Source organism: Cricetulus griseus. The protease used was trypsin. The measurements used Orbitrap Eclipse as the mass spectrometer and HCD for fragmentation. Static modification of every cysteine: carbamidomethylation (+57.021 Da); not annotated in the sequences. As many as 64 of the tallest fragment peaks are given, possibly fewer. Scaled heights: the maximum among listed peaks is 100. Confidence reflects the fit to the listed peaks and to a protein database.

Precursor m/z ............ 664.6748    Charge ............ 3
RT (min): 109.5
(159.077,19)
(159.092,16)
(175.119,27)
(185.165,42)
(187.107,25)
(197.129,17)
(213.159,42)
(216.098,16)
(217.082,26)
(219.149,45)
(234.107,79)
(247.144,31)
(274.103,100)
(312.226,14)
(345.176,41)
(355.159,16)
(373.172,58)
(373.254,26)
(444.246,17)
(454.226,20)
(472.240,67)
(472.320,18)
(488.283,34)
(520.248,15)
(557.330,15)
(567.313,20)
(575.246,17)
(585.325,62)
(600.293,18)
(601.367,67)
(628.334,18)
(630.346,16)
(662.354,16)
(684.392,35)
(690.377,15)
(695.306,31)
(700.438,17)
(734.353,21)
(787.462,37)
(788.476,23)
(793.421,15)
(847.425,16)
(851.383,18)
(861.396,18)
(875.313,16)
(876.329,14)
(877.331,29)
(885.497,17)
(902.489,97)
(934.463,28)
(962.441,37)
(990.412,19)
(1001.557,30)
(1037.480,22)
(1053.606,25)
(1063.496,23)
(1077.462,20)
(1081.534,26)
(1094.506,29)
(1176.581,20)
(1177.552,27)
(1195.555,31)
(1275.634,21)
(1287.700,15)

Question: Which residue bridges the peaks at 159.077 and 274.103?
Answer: gap=115.026; residue=aspartate (D); residue mass=115.027

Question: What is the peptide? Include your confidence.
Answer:
#1 TGDVVIVLTGWRPGSGYTN - 0.99

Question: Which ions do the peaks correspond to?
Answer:
m/z 159.077: b2
m/z 159.092: immonium W
m/z 216.098: y2-H2O
m/z 217.082: y2-NH3
m/z 234.107: y2
m/z 274.103: b3
m/z 312.226: int VVI
m/z 345.176: a4
m/z 355.159: b4-H2O
m/z 373.172: b4
m/z 444.246: a5
m/z 454.226: b5-H2O
m/z 472.240: b5
m/z 557.330: a6
m/z 567.313: b6-H2O
m/z 585.325: b6
m/z 684.392: b7
m/z 695.306: y7
m/z 1037.480: y9
m/z 1094.506: y10
m/z 1177.552: y11-H2O
m/z 1195.555: y11

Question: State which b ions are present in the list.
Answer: b2, b3, b4, b5, b6 and b7.

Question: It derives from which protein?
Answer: Pyruvate kinase (H671_4g13041, A0A098KXC0), residues 719 to 737; number of other genes with the same peptide: 2.